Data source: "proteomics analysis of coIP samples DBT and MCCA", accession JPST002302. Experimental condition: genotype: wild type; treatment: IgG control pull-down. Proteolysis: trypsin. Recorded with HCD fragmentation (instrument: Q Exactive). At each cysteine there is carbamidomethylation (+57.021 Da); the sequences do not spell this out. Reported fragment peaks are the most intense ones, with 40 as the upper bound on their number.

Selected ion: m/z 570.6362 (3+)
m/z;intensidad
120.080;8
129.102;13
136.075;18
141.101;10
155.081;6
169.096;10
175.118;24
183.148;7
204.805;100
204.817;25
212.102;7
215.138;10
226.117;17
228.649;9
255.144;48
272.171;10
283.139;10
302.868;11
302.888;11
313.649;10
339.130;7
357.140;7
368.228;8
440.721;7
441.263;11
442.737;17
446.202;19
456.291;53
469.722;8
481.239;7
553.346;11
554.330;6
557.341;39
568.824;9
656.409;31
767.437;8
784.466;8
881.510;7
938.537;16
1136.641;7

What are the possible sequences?
GAPAYNPTGPQVTPLAR
Reliability: very strong
Alternatives: nothing close

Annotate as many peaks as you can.
- immonium Y, 136.075
- y1, 175.118
- b3, 226.117
- y4²⁺, 228.649
- int GPQ, 283.139
- y8²⁺, 441.263
- int PAYN, 446.202
- y4, 456.291
- int PTGPQ, 481.239
- y5, 557.341
- y11²⁺, 568.824
- y6, 656.409
- y7-NH3, 767.437
- y7, 784.466
- y8, 881.510
- y9, 938.537
- y11, 1136.641